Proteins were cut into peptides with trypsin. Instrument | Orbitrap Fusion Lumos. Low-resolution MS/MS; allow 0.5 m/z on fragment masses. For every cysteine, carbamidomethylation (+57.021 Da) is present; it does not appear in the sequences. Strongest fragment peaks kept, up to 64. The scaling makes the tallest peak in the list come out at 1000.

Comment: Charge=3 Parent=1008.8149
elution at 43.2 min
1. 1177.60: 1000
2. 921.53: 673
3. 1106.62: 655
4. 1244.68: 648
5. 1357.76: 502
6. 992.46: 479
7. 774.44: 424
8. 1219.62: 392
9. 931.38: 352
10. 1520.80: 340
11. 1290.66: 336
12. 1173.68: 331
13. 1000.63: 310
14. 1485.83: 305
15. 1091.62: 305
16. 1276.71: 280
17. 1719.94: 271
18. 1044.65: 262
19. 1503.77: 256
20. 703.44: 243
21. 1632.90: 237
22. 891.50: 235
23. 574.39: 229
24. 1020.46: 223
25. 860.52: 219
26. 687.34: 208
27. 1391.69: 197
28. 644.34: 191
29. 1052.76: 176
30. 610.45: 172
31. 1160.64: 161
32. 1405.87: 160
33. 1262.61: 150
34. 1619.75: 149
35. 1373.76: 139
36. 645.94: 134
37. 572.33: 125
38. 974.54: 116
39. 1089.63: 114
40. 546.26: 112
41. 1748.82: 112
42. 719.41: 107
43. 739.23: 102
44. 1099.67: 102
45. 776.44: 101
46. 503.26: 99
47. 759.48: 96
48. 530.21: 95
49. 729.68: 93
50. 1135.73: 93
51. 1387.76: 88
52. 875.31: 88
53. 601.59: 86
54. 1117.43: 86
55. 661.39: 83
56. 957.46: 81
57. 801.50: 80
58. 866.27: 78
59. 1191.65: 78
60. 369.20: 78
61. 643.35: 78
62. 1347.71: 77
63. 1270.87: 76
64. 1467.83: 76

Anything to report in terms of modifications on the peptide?
The answer is no.

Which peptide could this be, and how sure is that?
  SAREQFGDEAQATLDEVANAFAEAGATVR - 99%

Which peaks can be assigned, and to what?
y5 = 503.26 | b10++ = 546.26 | b5 = 572.33 | y6 = 574.39 | b11++ = 610.45 | b12++ = 645.94 | y7 = 703.44 | b6 = 719.41 | b7-NH3 = 759.48 | y8 = 774.44 | b7 = 776.44 | b15-H2O++ = 801.50 | b16++ = 875.31 | b8 = 891.50 | y9 = 921.53 | y10-H2O = 974.54 | y10 = 992.46 | b9 = 1020.46 | b20++ = 1052.76 | y11-NH3 = 1089.63 | b10 = 1091.62 | y11 = 1106.62 | y12-NH3 = 1160.64 | y12 = 1177.60 | a11 = 1191.65 | b11 = 1219.62 | a12 = 1262.61 | y13 = 1276.71 | b12 = 1290.66 | b13-H2O = 1373.76 | y14-H2O = 1387.76 | b13 = 1391.69 | y14 = 1405.87 | y15-NH3 = 1503.77 | y15 = 1520.80 | b15 = 1619.75 | b16 = 1748.82

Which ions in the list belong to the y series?
y5, y6, y7, y8, y9, y10, y11, y12, y13, y14 and y15.

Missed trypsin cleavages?
The enzyme failed to cut after R3, giving a count of 1.

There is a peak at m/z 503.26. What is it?
Peak m/z 503.26 -> y5: the last 5 residues (GATVR), charge 1+.

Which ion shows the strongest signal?
At m/z 1177.60: y12, corresponding to the last 12 residues (ANAFAEAGATVR), charge 1+.